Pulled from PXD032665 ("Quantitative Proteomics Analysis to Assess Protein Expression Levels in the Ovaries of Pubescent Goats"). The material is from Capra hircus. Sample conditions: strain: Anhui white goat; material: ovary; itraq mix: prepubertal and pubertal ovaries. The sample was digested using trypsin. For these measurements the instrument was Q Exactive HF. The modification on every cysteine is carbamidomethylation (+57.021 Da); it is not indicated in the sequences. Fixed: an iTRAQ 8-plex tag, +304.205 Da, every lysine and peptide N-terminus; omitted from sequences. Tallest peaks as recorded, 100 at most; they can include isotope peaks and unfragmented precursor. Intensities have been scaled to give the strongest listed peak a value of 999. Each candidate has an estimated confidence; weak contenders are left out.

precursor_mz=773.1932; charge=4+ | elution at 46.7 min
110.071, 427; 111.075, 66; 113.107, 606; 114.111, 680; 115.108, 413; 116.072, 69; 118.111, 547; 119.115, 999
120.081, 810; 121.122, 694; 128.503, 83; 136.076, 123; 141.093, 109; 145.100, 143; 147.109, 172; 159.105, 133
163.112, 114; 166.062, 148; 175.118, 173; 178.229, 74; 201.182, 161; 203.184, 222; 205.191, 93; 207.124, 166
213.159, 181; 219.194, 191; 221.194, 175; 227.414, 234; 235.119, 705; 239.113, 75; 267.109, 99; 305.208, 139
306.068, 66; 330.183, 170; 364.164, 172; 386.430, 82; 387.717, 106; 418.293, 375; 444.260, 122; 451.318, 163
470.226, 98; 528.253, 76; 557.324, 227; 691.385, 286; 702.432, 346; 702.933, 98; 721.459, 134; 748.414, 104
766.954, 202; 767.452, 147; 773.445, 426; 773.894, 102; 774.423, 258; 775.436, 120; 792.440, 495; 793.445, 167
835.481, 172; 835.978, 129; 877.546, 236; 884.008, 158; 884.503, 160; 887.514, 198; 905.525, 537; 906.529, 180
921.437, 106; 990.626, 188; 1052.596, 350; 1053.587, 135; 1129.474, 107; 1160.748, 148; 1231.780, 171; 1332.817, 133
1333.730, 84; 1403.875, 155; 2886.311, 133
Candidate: ISGETIFVTAPHEATAGIIGVNRK
Posterior probability: 0.99
Mods: only the fixed ones
Molecular formula: C124[13C]14H229N37[15N]2O40
Mass error: -1.9 ppm
Intensity explained: 65%
Residues the ladder does not order: S2-E4, V8-A10, G17-I18, G20-V21, N22-R23
Fragment matches:
  110.07 imm. H
  111.08 imm. H 13C
  113.11 reporter ion
  114.11 reporter ion
  115.11 reporter ion
  118.11 reporter ion
  119.12 reporter ion
  121.12 reporter ion
  207.12 int PH-CO
  235.12 int PH
  239.11 int HE-CO
  267.11 int HE
  418.29 b1
  451.32 y1
  557.32 y13 3+
  691.39 b4
  702.43 y11 2+
  702.93 y11 2+ 13C
  721.46 y3
  766.95 y12 2+
  767.45 y12 2+ 13C
  792.44 b5
  793.45 b5 13C
  835.48 y13 2+
  835.98 y13 2+ 13C
  877.55 y5
  884.01 y14 2+
  884.50 y14 2+ 13C
  887.51 b6-H2O
  905.53 b6
  906.53 b6 13C
  990.63 y6
  1052.60 b7
  1160.75 y8
  1231.78 y9
  1332.82 y10
  1403.88 y11